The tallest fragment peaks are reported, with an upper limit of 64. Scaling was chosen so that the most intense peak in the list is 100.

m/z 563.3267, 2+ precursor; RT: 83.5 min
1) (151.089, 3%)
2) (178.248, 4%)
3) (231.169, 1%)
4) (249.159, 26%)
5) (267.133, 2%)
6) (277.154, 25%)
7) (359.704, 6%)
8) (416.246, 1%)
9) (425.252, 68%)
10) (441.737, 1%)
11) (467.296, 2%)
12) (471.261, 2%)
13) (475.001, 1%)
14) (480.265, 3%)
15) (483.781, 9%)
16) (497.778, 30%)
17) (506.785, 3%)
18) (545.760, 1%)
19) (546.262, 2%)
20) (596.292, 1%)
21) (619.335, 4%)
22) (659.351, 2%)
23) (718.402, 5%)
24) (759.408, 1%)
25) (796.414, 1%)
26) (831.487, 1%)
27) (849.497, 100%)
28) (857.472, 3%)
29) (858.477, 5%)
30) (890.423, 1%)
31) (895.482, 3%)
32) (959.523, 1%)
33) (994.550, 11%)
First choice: IYPWVHVVI
Confidence in the match: firm
Mods: none; Monoisotopic mass: 1124.6383 Da; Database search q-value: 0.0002; Neutral mass: 1124.639 Da; Order taken from the database: P3-V5
Fragment matches:
mz,ion
231.169,y2
249.159,a2
277.154,b2
425.252,y7(2+)
467.296,y4
497.778,b8(2+)
506.785,y8(2+)
619.335,int(PWVHV)
659.351,b5
718.402,int(PWVHVV)
796.414,b6
849.497,y7
895.482,b7
994.550,b8

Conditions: Species: Homo sapiens. The sample: material: CD34-enriched hematopoietic progenitor cells from mobilized blood; clinical group: benign (no hematological malignancy); extract: HLA class I peptides (W6/32 immunoaffinity); method: nano-LC-MS/MS, Orbitrap Fusion Lumos, CID, positive. The peptides under study were measured in the absence of a protease digestion step. Fragmentation was done with CID.